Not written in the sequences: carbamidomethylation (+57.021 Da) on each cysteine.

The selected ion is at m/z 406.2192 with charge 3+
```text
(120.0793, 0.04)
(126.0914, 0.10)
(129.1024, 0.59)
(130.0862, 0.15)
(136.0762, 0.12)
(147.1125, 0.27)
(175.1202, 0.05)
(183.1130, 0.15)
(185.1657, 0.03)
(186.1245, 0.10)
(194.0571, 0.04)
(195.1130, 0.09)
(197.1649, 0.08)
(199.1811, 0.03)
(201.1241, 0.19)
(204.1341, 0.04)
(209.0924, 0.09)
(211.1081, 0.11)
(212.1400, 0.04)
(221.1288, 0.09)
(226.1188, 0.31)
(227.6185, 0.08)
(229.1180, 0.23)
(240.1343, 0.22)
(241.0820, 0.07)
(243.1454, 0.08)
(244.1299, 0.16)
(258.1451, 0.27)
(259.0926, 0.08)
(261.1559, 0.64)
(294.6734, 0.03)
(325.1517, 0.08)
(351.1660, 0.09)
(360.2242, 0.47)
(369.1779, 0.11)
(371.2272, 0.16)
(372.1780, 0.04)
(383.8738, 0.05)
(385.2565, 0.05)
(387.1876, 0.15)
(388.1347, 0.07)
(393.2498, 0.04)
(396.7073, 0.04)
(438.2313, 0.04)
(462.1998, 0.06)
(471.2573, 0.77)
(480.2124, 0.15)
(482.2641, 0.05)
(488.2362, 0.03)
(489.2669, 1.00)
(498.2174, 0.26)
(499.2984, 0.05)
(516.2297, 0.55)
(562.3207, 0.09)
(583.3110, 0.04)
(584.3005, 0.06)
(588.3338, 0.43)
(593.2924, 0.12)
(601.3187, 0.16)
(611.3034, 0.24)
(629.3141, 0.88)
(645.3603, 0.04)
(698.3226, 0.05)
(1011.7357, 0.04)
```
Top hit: KEEELVEVNK [high, 98%]
Modified residues: none
Theoretical neutral mass: 1215.6347 Da
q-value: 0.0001
Observed mass: 1215.636 Da
Stretches of unproven order: K1-E2
Ion assignments:
129.1024 y1-18
130.0862 y1-17
147.1125 y1
201.1241 internal VE-28
211.1081 internal VE-18
229.1180 internal VE
240.1343 b2-18
241.0820 internal EE-18
243.1454 y2-18
244.1299 y2-17
258.1451 b2
259.0926 internal EE
261.1559 y2
294.6734 y5^2
360.2242 y3
369.1779 b3-18
372.1780 internal EEL
387.1876 b3
388.1347 internal EEE
471.2573 y4-18
488.2362 a4
489.2669 y4
498.2174 b4-18
516.2297 b4
588.3338 y5
601.3187 a5
611.3034 b5-18
629.3141 b5

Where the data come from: Sample origin: Plasmodium falciparum 3D7. The sample: strain: 3D7; material: schizont-stage parasites (saponin-lysed infected erythrocytes); treatment: vehicle (DMSO); time: 11 hours labelling, 34 to 45 hours post-invasion; medium: RPMI 1640 with Albumax II; extract: YnMyr-labelled proteins, neutravidin enriched. Digested with trypsin. Instrument of acquisition: Q Exactive.